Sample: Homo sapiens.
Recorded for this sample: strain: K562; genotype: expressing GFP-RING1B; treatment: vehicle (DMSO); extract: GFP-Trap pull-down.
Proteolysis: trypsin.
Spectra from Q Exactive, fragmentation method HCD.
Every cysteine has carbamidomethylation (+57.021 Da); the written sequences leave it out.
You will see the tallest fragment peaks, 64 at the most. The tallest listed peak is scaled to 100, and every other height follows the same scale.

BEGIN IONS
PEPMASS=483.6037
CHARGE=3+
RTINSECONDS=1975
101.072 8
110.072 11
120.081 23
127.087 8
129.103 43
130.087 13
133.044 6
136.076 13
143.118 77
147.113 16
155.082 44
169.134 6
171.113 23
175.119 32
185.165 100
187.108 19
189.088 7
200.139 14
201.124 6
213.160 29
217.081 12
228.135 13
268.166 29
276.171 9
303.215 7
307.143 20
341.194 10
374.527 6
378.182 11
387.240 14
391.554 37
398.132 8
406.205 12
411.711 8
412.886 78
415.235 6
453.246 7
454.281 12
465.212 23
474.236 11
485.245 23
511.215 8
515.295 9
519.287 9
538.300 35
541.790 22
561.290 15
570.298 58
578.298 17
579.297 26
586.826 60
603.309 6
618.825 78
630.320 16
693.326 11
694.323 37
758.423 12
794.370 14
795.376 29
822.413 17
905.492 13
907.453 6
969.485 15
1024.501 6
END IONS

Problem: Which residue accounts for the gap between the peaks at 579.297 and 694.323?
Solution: Gap of 115.026 observed, consistent with residue mass 115.027 for aspartate (D).

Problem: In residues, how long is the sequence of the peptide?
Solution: Length: 12 residues.

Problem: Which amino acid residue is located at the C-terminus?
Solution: R = arginine.

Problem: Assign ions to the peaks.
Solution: y1 = 175.119, y2 = 303.215, y4 = 579.297, y5 = 694.323, y6 = 822.413, y6(2+) = 411.711, y7 = 969.485, y7(2+) = 485.245, y8(2+) = 541.790, y9(2+) = 570.298, y10(2+) = 618.825, y10(3+) = 412.886, b2 = 213.160, y4-CH4SO = 515.295, y5-CH4SO = 630.320, y6-CH4SO = 758.423, y7-CH4SO = 905.492, y7-CH4SO(2+) = 453.246, y9-CH4SO(2+) = 538.300, y10-CH4SO(2+) = 586.826, a2 = 185.165, int. PGL = 268.166, int. PGLF = 415.235, immonium F = 120.081

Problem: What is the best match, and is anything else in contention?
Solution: LVPGLFKDEM[+15.9949]KR 0.99